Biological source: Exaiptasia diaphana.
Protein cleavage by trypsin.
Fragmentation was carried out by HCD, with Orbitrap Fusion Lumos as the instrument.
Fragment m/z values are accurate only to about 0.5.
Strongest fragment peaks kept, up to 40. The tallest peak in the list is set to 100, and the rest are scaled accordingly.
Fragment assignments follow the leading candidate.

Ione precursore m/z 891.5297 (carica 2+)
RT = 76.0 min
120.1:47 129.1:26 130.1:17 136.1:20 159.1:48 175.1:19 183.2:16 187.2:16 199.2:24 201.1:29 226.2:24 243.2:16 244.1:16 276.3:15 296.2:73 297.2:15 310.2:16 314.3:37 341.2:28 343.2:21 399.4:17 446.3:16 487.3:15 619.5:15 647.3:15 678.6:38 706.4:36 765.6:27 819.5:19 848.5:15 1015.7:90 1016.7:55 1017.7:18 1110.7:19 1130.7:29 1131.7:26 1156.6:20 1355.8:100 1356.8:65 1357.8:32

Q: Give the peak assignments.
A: {"120.1": "immonium F", "175.1": "y1", "183.2": "b2-H2O", "201.1": "b2", "296.2": "b3-H2O", "314.3": "b3", "399.4": "a4", "446.3": "y4", "678.6": "y12²⁺", "706.4": "y6", "819.5": "y7", "1015.7": "y9", "1016.7": "y9 13C", "1130.7": "y10", "1131.7": "y10 13C", "1355.8": "y12", "1356.8": "y12 13C"}

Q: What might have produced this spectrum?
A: {"ISIIPQDPVLFIGTIR": "99%"}

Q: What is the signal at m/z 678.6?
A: The peak at m/z 678.6 is assigned to y12²⁺, which represents the last 12 residues (PQDPVLFIGTIR), charge 2+.

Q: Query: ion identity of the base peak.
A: The signal at m/z 1355.8 corresponds to y12, namely the last 12 residues (PQDPVLFIGTIR), charge 1+.